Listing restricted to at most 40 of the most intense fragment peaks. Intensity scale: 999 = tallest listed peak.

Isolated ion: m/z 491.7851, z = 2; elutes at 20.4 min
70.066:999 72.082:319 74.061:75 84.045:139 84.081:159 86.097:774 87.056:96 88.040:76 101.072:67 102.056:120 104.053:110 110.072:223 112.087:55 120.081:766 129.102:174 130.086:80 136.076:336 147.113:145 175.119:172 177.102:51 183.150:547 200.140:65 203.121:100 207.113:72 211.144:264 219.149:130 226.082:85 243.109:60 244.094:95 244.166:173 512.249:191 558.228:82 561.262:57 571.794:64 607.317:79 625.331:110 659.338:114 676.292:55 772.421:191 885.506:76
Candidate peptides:
1. PLLAENTPK | confident
Calculated monoisotopic mass: 981.5495 Da; Share of listed intensity explained: 57%; Backbone bonds with an ion: 5 of 8; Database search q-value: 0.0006; Observed mass: 981.556 Da
Identified fragments:
imm. P	70.066
imm. T	74.061
imm. E-H2O	84.045
imm. K-NH3	84.081
imm. L/I	86.097
imm. N	87.056
imm. E	102.056
y1-H2O	129.102
y1-NH3	130.086
y1	147.113
a2	183.150
b2	211.144
internal EN-H2O	226.082
internal EN	244.094
y2	244.166
y6	659.338
y7	772.421
y8	885.506

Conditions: The digestion used trypsin. MS2 fragmentation method: HCD.